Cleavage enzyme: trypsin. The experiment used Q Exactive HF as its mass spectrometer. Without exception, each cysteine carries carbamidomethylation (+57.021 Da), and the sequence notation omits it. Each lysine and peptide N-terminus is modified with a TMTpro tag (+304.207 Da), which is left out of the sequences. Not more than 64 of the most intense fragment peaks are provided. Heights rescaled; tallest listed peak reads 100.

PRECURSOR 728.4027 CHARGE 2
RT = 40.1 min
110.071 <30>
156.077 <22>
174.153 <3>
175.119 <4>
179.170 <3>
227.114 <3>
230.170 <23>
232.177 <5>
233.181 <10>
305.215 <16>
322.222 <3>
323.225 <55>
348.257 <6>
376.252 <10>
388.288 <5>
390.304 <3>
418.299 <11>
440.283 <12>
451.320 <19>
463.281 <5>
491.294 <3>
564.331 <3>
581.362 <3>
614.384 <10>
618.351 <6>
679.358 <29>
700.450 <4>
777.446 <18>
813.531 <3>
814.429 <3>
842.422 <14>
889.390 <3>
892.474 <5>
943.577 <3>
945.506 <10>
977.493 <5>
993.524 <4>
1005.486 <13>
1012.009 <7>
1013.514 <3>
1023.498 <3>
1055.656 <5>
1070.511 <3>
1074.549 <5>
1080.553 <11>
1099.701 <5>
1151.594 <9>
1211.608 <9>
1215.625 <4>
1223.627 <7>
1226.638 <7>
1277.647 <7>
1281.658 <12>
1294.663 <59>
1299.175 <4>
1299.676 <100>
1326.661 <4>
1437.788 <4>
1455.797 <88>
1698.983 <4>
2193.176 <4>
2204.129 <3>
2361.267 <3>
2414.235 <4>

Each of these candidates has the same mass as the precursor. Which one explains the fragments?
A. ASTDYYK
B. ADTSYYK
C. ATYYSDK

A, i.e. ASTDYYK. Matched b and y ion counts: 12 for A, 8 for B and 4 for C.

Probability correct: 0.99
Peaks accounted for: tag ion (305.215), a1 (348.257), b1 (376.252), y1 (451.320), b2 (463.281), b3 (564.331), y2 (614.384), b4 (679.358), y3 (777.446), a5 (814.429), b5 (842.422), y4 (892.474), a6 (977.493), y5 (993.524), b6 (1005.486), y6 (1080.553), p (1455.797)